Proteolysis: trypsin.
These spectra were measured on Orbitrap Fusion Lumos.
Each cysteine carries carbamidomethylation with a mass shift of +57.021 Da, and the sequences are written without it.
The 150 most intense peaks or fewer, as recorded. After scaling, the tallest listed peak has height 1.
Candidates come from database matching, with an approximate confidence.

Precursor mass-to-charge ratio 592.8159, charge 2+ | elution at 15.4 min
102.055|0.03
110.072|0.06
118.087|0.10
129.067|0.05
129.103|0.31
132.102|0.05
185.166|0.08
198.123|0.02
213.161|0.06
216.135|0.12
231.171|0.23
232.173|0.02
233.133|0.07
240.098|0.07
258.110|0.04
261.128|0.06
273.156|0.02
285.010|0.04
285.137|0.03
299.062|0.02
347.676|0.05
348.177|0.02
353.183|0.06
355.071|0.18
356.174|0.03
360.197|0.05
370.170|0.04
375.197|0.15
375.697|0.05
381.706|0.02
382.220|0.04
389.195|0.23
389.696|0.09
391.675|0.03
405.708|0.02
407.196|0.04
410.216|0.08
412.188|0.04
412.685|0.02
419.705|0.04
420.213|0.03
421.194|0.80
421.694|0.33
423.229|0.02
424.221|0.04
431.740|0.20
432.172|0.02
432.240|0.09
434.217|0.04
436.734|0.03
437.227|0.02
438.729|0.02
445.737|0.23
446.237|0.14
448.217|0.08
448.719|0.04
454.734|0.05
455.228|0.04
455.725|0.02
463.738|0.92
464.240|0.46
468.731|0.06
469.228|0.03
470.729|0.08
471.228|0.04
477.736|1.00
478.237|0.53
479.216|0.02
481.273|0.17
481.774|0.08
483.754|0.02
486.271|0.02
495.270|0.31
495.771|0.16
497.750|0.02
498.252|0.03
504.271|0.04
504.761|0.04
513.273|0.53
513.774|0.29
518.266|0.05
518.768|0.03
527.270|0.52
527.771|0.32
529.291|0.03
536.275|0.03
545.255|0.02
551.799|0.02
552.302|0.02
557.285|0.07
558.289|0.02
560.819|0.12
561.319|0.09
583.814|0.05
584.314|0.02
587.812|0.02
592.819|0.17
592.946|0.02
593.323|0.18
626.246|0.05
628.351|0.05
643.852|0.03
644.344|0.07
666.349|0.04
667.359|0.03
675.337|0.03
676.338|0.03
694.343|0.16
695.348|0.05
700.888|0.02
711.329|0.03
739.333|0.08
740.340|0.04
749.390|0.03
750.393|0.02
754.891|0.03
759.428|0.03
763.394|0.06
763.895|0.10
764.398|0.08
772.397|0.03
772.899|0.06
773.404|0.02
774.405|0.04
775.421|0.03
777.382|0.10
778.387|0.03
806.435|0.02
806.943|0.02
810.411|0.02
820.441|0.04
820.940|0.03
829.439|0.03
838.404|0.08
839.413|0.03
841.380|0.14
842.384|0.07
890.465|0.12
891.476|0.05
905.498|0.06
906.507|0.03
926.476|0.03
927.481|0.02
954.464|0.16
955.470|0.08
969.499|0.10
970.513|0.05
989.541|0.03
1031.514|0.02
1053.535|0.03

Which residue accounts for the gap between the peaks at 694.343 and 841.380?
The residue mass of methionine (M) with oxidation is 147.035, which matches the gap of 147.037.

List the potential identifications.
{"SKGHFHM[+15.9949]IVI": "99%"}

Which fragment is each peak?
477.736 = b8^2, 421.194 = b7^2, 478.237 = b8^2 isotope, 527.270 = b9^2, 421.694 = b7^2 isotope, 527.771 = b9^2 isotope, 231.171 = y2, 593.323 = p^2 isotope, 592.819 = p^2, 694.343 = b6, 954.464 = b8, 841.380 = b7, 216.135 = b2, 560.819 = p-CH4SO^2, 890.465 = b8-CH4SO, 969.499 = y8, 777.382 = b7-CH4SO, 561.319 = p-CH4SO^2 isotope, 955.470 = b8 isotope, 410.216 = b4, 842.384 = b7 isotope, 557.285 = b5, 110.072 = imm. H, 905.498 = y8-CH4SO, 468.731 = b8-H2O^2, 213.161 = y2-H2O, 891.476 = b8-CH4SO isotope, 360.197 = internal M[+15.9949]IV, 695.348 = b6 isotope, 132.102 = y1, 347.676 = b6^2, 518.266 = b9-H2O^2, 583.814 = p-H2O^2, 628.351 = y5, 666.349 = a6, 412.188 = b7-H2O^2, 382.220 = a4, 676.338 = b6-H2O, 775.421 = y6, 926.476 = a8, 518.768 = b9-H2O^2 isotope, 778.387 = b7-CH4SO isotope, 529.291 = a5, 906.507 = y8-CH4SO isotope, 989.541 = b9-CH4SO, 1053.535 = b9, 927.481 = a8 isotope, 198.123 = b2-H2O, 479.216 = internal GHFH, 348.177 = b6^2 isotope, 545.255 = internal FHM[+15.9949]I, 584.314 = p-H2O^2 isotope, 232.173 = y2 isotope, 558.289 = b5 isotope, 273.156 = b3, 432.172 = internal FHM[+15.9949]